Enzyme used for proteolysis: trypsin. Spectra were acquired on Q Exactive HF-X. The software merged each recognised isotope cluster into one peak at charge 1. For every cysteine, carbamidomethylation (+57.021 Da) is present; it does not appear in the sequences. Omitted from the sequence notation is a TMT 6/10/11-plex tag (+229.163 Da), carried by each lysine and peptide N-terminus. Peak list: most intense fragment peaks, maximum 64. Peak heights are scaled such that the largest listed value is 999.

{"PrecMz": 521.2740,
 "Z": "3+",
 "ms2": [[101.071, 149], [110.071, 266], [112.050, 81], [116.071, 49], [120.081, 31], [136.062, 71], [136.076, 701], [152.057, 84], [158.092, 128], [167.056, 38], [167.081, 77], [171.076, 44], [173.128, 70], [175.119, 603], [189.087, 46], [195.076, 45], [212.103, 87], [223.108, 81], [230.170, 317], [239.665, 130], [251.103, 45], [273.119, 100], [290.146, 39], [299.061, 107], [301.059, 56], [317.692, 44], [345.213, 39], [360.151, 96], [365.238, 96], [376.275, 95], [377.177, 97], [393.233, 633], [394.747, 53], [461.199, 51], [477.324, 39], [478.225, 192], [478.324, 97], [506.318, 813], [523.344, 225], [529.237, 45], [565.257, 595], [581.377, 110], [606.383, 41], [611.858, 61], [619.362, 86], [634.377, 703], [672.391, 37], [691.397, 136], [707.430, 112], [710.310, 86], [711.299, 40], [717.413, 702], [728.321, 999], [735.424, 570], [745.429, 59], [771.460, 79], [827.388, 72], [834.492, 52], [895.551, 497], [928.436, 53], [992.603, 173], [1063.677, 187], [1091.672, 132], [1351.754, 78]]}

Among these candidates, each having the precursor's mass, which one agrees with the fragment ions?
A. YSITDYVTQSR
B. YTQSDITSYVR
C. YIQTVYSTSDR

Best fit: C

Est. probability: 0.99
Assignments:
101.07 → Q immonium
136.08 → Y immonium
158.09 → y1-NH3
171.08 → internal-ST-H2O
175.12 → y1
189.09 → internal-ST
223.11 → internal-YS-CO
230.17 → whole tag
251.10 → internal-YS
273.12 → y2-NH3
290.15 → y2
360.15 → y3-NH3
365.24 → a1
377.18 → y3
393.23 → b1
461.20 → y4-NH3
478.23 → y4
478.32 → a2
506.32 → b2
565.26 → y5
606.38 → a3
634.38 → b3
707.43 → a4
710.31 → y6-H2O
711.30 → y6-NH3
717.41 → b4-H2O
728.32 → y6
735.42 → b4
827.39 → y7
834.49 → b5
928.44 → y8